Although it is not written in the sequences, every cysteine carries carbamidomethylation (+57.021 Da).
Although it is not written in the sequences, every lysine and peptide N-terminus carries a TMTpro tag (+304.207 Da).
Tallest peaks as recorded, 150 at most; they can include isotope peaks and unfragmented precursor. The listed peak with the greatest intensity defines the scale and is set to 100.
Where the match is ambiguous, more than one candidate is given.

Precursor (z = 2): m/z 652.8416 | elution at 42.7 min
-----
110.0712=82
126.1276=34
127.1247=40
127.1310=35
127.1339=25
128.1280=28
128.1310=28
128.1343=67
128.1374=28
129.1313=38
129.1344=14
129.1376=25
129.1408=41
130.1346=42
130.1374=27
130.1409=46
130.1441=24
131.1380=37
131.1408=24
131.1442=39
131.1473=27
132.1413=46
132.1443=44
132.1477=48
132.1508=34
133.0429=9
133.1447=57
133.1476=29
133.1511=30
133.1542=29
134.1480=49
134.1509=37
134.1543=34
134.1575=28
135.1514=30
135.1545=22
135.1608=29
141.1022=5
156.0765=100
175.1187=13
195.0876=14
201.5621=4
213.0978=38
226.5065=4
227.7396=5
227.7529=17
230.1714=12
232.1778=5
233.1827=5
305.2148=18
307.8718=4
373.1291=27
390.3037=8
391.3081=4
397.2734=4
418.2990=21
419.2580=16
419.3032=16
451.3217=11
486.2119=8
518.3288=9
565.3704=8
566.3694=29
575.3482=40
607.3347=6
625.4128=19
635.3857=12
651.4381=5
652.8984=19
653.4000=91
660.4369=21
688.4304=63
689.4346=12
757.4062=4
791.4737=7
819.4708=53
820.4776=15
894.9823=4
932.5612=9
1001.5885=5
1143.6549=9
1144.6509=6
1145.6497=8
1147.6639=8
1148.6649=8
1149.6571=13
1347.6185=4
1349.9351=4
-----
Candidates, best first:
  NVGLMICGH 0.99
Modified residues: only the fixed ones | Calculated monoisotopic mass: 1303.6702 Da | Precursor error: -1.2 ppm | Intensity explained: 81% | Bonds covered: 8 of 8 | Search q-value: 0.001 | Neutral mass: 1303.669 Da | Cleavage: one end was not made by the enzyme | Order not fixed by the main ion series: none
Peak labels: 156.0765 (y1) | 213.0978 (y2) | 373.1291 (y3) | 486.2119 (y4) | 419.2580 (b1) | 518.3288 (b2) | 575.3482 (b3) | 688.4304 (b4) | 819.4708 (b5) | 932.5612 (b6) | 195.0876 (y2-H2O) | 660.4369 (a4) | 791.4737 (a5) | 110.0712 (Imm-H) | 133.0429 (Imm-C(cam)) | 305.2148 (cleaved tag) | 126.1276 (tag reporter) | 127.1247 (tag reporter) | 127.1310 (tag reporter) | 127.1339 (tag reporter) | 128.1280 (tag reporter) | 128.1310 (tag reporter) | 128.1343 (tag reporter) | 128.1374 (tag reporter) | 129.1313 (tag reporter) | 129.1344 (tag reporter) | 129.1376 (tag reporter) | 129.1408 (tag reporter) | 130.1346 (tag reporter) | 130.1374 (tag reporter) | 130.1409 (tag reporter) | 130.1441 (tag reporter) | 131.1380 (tag reporter) | 131.1408 (tag reporter) | 131.1442 (tag reporter) | 131.1473 (tag reporter) | 132.1413 (tag reporter) | 132.1443 (tag reporter) | 132.1477 (tag reporter) | 132.1508 (tag reporter) | 133.1447 (tag reporter) | 133.1476 (tag reporter) | 133.1511 (tag reporter) | 133.1542 (tag reporter) | 134.1480 (tag reporter) | 134.1509 (tag reporter) | 134.1543 (tag reporter) | 134.1575 (tag reporter) | 135.1514 (tag reporter) | 135.1545 (tag reporter) | 135.1608 (tag reporter) | 689.4346 (b4 isotope) | 820.4776 (b5 isotope)

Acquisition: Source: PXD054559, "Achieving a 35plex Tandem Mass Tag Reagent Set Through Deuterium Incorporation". Sampled organism(s): Homo sapiens. Experimental condition: material: cells. Proteins were cut into peptides with trypsin. Fragment ions were generated by HCD.